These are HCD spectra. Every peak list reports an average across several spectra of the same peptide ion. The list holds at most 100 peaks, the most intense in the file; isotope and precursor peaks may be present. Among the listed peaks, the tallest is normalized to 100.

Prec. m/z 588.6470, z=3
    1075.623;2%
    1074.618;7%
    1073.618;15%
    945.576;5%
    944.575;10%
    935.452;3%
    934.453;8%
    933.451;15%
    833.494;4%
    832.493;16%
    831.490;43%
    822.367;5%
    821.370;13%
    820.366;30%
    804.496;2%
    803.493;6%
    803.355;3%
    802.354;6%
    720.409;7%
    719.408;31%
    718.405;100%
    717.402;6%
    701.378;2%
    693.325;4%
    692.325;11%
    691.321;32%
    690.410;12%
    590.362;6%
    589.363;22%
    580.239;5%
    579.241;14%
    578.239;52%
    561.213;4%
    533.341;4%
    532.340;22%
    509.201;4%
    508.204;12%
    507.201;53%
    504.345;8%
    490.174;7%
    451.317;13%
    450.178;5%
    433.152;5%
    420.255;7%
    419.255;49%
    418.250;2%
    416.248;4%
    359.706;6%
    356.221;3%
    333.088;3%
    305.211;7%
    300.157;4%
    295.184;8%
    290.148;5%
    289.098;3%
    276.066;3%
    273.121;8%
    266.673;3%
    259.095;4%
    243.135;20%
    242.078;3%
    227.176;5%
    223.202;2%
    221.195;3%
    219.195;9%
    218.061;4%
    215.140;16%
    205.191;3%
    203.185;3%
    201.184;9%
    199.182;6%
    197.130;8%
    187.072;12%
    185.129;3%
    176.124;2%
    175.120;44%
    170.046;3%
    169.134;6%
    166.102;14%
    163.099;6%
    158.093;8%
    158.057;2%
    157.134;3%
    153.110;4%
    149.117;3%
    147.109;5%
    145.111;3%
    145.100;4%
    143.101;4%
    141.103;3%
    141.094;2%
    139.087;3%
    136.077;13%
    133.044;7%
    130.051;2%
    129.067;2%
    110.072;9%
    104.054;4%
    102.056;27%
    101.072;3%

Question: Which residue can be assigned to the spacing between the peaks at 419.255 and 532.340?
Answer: The spacing of 113.085 matches leucine or isoleucine (L/I), whose residue mass is 113.084.

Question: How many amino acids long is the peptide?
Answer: A total of 13 residues.

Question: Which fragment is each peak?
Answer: 175.120 [y1 +R], 290.148 [y2 +D], 450.178 [y3 +C(cam)], 507.201 [y4 +G], 578.239 [y5 +A], 691.321 [y6 +L], 820.366 [y7 +E], 933.451 [y8 +L], 419.255 [b1 +(itraq8)-N], 532.340 [b2 +I], 718.405 [b4 +GE], 831.490 [b5 +I], 944.575 [b6 +L], 1073.618 [b7 +E], 158.093 [y1-NH3], 273.121 [y2-NH3], 433.152 [y3-NH3], 490.174 [y4-NH3], 561.213 [y5-NH3], 802.354 [y7-H2O], 701.378 [b4-NH3], 504.345 [a2], 690.410 [a4], 803.493 [a5], 101.072 [AG-CO internal], 129.067 [AG internal], 157.134 [LA-CO internal], 185.129 [LA internal], 187.072 [GE internal], 199.182 [IL-CO internal], 215.140 [EI-CO internal], 218.061 [GC(cam) internal], 227.176 [IL internal], 243.135 [EI internal], 276.066 [C(cam)D internal], 289.098 [AGC(cam) internal], 300.157 [IGE internal], 333.088 [GC(cam)D internal], 356.221 [EIL internal], 102.056 [E immonium], 133.044 [C(cam) immonium], 305.211 [intact tag], 176.124 [y1 iso1], 420.255 [b1 iso1], 508.204 [y4 iso1], 509.201 [y4 iso2], 533.341 [b2 iso1], 579.241 [y5 iso1], 580.239 [y5 iso2], 692.325 [y6 iso1], 693.325 [y6 iso2], 719.408 [b4 iso1], 720.409 [b4 iso2], 803.355 [y7-H2O iso1], 804.496 [a5 iso1], 821.370 [y7 iso1], 822.367 [y7 iso2], 832.493 [b5 iso1], 833.494 [b5 iso2], 934.453 [y8 iso1], 935.452 [y8 iso2], 945.576 [b6 iso1], 1074.618 [b7 iso1], 1075.623 [b7 iso2]

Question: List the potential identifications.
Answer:
#1 (itraq8)-NIGEILELAGC(cam)DR	99%

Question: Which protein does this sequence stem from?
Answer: Transaldolase B (talB, P0A870), residues 229 to 241.

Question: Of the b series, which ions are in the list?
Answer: b1, b2, b4, b5, b6 and b7.

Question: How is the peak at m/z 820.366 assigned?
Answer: m/z 820.366 = y7; the last 7 residues (ELAGCDR), charge 1+.